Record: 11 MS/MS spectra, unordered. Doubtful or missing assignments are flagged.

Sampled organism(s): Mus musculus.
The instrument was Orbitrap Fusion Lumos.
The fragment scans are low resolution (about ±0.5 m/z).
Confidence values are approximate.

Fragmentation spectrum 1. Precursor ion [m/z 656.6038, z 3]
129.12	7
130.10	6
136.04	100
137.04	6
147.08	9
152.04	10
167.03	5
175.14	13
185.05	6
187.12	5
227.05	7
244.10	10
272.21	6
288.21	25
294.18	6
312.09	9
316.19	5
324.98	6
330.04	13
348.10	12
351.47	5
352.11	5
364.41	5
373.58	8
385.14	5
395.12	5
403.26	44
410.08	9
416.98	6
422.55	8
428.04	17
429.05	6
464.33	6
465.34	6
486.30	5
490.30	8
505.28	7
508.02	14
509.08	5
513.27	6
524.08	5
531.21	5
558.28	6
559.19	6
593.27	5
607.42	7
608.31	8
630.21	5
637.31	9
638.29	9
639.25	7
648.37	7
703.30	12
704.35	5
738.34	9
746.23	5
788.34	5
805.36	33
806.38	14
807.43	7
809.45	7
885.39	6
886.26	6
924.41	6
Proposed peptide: RHS[Phospho]TS[Phospho]DLSDATFSDIR - possible, 50%; or RHST[Phospho]S[Phospho]DLSDATFSDIR - unlikely, 35%; or RHS[Phospho]T[Phospho]SDLSDATFSDIR - unlikely, 10%
Ion assignments under the best match: 129.12 is a1; 175.14 is y1; 288.21 is y2; 294.18 is b2; 373.58 is b6-H3PO4 2+; 403.26 is y3; 422.55 is b6 2+; 464.33 is b4-H3PO4; 490.30 is y4; 531.21 is b9-H3PO4 2+; 637.31 is y5; 738.34 is y6; 746.23 is b6-H3PO4; 809.45 is y7; 924.41 is y8

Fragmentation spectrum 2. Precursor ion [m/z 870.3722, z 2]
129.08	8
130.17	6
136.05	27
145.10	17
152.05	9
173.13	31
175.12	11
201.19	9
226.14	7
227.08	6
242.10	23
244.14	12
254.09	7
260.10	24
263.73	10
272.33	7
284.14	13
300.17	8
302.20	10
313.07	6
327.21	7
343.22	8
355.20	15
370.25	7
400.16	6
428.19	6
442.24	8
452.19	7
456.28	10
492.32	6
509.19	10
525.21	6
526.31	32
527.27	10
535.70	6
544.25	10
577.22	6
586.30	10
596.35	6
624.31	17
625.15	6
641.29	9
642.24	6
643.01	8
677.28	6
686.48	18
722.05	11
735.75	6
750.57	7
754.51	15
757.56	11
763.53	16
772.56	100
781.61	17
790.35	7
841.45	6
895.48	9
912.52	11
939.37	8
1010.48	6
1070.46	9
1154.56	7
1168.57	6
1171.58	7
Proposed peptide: TASLTSAAS[Phospho]IDGSRS[Phospho]R - possible, 40%; or TASLTSAASIDGS[Phospho]RS[Phospho]R - unlikely, 20%; or TASLTS[Phospho]AASIDGSRS[Phospho]R - unlikely, 20%; or TASLT[Phospho]SAASIDGSRS[Phospho]R - unlikely, 5%
Ion assignments under the best match: 145.10 is a2; 173.13 is b2; 175.12 is y1; 242.10 is b3-H2O; 244.14 is y2-H3PO4; 260.10 is b3; 355.20 is b4-H2O; 400.16 is y3-H3PO4; 456.28 is b5-H2O; 544.25 is y5-H3PO4; 624.31 is y5-H2O; 625.15 is y5-H2O isotope; 757.56 is y6; 772.56 is y7-H3PO4 or b9-H3PO4; 939.37 is y8-H3PO4; 1010.48 is y9-H3PO4; 1070.46 is a11; 1168.57 is y11-H3PO4

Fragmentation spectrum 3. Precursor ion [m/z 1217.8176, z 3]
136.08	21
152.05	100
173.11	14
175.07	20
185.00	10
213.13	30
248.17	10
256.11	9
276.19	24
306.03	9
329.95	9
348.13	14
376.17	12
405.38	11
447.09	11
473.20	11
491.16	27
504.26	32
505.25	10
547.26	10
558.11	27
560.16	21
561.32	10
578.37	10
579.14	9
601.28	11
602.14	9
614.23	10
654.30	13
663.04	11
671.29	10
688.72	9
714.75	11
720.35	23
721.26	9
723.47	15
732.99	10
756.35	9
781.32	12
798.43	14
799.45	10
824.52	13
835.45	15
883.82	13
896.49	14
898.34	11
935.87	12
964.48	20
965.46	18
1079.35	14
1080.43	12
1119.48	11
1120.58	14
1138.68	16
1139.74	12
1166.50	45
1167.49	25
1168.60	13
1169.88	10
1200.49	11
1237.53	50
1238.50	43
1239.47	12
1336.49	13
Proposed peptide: TVSTQHS[Phospho]TESQDNDQPDYDSVASDEDTDVETR - unlikely, 30%; or TVS[Phospho]TQHSTESQDNDQPDYDSVASDEDTDVETR - unlikely, 20%; or T[Phospho]VSTQHSTESQDNDQPDYDSVASDEDTDVETR - unlikely, 10%; or TVSTQHSTES[Phospho]QDNDQPDYDSVASDEDTDVETR - unlikely, 10%
Ion assignments under the best match: 136.08 is imm Y; 173.11 is a2; 175.07 is y1; 276.19 is y2; 504.26 is y4; 505.25 is y4 isotope; 601.28 is y5-H2O; 654.30 is b6; 720.35 is y6; 721.26 is y6 isotope; 835.45 is y7; 964.48 is y8; 1079.35 is y9 or y19 2+; 1166.50 is y10; 1167.49 is y10 isotope; 1237.53 is y11; 1238.50 is y11 isotope

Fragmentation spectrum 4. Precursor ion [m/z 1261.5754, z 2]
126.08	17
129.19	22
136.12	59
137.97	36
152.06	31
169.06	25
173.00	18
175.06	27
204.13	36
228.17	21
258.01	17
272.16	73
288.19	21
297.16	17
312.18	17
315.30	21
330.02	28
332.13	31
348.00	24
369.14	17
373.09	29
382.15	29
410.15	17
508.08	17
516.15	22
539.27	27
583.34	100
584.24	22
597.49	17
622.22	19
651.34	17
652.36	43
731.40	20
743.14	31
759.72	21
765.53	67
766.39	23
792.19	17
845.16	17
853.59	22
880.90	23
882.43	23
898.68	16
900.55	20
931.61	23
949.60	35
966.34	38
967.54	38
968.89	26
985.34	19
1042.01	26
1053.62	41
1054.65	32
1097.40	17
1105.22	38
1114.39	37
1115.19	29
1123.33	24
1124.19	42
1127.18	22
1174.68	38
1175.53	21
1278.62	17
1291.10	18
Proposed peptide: unknown

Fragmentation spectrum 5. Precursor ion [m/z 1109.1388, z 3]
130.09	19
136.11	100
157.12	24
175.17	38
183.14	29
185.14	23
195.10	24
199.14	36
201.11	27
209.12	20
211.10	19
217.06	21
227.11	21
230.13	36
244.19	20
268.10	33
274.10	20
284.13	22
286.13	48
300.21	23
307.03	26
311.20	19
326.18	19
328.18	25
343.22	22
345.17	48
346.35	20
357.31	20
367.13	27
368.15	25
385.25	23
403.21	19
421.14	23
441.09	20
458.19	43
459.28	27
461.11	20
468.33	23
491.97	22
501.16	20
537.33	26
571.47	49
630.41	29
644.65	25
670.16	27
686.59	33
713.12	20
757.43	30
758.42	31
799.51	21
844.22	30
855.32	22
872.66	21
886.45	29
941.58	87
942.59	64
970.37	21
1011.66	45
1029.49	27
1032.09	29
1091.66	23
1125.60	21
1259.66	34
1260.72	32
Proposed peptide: unidentified

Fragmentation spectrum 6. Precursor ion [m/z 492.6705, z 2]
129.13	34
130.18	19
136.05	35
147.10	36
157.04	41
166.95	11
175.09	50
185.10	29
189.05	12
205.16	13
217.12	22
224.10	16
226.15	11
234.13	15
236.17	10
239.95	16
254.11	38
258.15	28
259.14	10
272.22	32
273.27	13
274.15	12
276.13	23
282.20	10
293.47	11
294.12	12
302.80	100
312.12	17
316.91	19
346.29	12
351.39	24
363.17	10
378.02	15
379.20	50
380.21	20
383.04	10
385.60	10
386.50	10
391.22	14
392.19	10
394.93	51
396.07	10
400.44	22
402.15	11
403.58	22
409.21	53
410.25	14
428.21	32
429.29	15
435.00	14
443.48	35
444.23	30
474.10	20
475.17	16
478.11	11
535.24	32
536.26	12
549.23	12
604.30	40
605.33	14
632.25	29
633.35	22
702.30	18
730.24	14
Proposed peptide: SPS[Phospho]GS[Phospho]PHR - confident, 98%
Precursor mass error: +0.1 ppm
Ion assignments: 157.04 is a2 or y1-H2O; 175.09 is y1; 185.10 is b2; 254.11 is b3-H3PO4; 312.12 is y2; 391.22 is y3-H2O; 409.21 is y3; 410.25 is y3 isotope; 443.48 is precursor-H3PO4 2+; 478.11 is b5-H3PO4; 535.24 is y5-H3PO4; 536.26 is y5-H3PO4 isotope; 702.30 is y6-H3PO4

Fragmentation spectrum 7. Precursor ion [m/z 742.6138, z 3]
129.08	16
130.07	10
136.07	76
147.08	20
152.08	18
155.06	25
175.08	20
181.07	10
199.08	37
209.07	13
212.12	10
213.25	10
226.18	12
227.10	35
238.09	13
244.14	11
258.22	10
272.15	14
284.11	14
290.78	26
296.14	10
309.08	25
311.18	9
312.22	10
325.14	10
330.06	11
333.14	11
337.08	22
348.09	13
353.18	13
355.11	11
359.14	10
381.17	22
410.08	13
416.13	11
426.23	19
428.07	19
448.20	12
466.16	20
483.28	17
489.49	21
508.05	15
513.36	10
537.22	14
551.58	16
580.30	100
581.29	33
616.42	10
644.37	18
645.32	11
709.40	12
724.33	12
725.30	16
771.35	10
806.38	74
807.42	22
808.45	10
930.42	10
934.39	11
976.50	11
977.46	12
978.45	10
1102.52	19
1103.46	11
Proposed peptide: EPGAEAESGS[Phospho]ES[Phospho]EPEPGPGPR - possible, 50%; or EPGAEAES[Phospho]GSES[Phospho]EPEPGPGPR - possible, 45%
Ion assignments under the best match: 175.08 is y1; 199.08 is a2; 209.07 is b2-H2O; 227.10 is b2; 272.15 is y2; 284.11 is b3; 290.78 is y6 2+; 311.18 is y3-H2O; 355.11 is b4; 426.23 is y4; 466.16 is b5-H2O or y5-NH3; 483.28 is y5; 537.22 is b6-H2O; 580.30 is y6; 581.29 is y6 isotope; 616.42 is y11 2+; 709.40 is y7; 771.35 is b8; 806.38 is y8; 807.42 is y8 isotope; 977.46 is b20-H3PO4 2+; 1102.52 is y10; 1103.46 is y10 isotope

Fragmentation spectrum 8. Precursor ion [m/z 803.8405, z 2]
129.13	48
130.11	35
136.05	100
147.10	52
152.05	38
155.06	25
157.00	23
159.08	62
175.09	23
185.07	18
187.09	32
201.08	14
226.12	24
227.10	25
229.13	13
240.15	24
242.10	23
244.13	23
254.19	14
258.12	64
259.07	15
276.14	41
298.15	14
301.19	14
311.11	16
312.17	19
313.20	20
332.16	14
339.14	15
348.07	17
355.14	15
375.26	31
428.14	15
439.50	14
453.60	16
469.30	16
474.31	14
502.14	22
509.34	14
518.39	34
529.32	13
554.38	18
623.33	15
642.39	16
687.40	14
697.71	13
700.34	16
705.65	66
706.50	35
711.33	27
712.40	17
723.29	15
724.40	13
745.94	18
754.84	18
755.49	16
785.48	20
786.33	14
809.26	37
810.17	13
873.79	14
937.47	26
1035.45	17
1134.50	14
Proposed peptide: RSS[Phospho]SELS[Phospho]PEVVEK - likely, 65%; or RSSS[Phospho]ELS[Phospho]PEVVEK - unlikely, 30%
Ion assignments under the best match: 129.13 is a1; 147.10 is y1; 226.12 is b2-H2O; 227.10 is b2-NH3; 244.13 is b2; 276.14 is y2; 313.20 is b3-H3PO4; 375.26 is y3; 474.31 is y4; 518.39 is b9-H3PO4 2+; 529.32 is b5-H3PO4; 642.39 is b6-H3PO4; 700.34 is y6; 723.29 is b6-NH3; 754.84 is precursor-H3PO4 2+; 809.26 is b7-H3PO4; 810.17 is b7-H3PO4 isotope; 1035.45 is b9-H3PO4; 1134.50 is b10-H3PO4

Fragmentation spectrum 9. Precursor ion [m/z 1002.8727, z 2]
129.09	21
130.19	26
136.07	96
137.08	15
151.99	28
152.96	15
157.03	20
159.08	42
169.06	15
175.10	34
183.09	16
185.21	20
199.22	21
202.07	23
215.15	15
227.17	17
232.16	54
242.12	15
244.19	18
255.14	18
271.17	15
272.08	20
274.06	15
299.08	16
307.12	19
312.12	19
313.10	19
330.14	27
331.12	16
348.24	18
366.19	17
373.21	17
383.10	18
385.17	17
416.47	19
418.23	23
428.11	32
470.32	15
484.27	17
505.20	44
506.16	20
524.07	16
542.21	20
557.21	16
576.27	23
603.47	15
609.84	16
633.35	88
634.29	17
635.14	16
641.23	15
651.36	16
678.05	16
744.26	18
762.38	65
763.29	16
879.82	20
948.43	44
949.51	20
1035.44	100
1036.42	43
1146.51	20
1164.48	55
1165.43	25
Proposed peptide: NSNS[Phospho]DGWESWEGASGEGR - probable, 85%; or NS[Phospho]NSDGWESWEGASGEGR - unlikely, 10%
Precursor mass error: +1.3 ppm
Ion assignments under the best match: 157.03 is y1-H2O; 159.08 is imm W; 175.10 is y1; 202.07 is b2; 215.15 is y2-NH3; 232.16 is y2; 299.08 is b3-NH3; 385.17 is b4-H3PO4; 418.23 is y4; 505.20 is y5; 506.16 is y5 isotope; 557.21 is b6-H3PO4; 576.27 is y6; 633.35 is y7; 634.29 is y7 isotope; 762.38 is y8; 763.29 is y8 isotope; 948.43 is y9; 949.51 is y9 isotope; 1035.44 is y10; 1036.42 is y10 isotope; 1146.51 is y11-H2O; 1164.48 is y11; 1165.43 is y11 isotope

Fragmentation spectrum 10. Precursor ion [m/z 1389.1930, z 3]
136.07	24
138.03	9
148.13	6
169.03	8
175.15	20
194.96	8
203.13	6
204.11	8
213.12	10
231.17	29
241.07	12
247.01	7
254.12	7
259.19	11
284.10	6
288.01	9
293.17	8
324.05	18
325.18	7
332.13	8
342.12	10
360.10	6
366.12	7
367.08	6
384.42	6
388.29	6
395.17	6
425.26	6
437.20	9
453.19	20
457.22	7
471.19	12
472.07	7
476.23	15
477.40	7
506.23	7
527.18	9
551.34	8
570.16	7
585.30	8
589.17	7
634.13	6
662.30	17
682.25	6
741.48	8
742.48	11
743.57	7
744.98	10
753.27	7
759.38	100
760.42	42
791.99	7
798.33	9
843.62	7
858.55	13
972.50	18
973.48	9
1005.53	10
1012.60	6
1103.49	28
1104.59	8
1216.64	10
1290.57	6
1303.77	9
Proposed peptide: no confident match

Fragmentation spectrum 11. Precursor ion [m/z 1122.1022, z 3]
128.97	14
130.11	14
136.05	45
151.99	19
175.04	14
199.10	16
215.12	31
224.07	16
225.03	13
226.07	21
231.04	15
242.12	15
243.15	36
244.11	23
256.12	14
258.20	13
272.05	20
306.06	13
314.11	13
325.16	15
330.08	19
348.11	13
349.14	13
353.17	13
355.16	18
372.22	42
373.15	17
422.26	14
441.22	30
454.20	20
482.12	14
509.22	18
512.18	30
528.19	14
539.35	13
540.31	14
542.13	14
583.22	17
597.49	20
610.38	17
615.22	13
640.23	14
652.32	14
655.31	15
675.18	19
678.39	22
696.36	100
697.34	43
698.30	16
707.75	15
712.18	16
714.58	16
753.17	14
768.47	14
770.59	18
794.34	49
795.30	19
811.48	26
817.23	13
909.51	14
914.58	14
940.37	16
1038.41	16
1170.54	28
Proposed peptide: no peptide assigned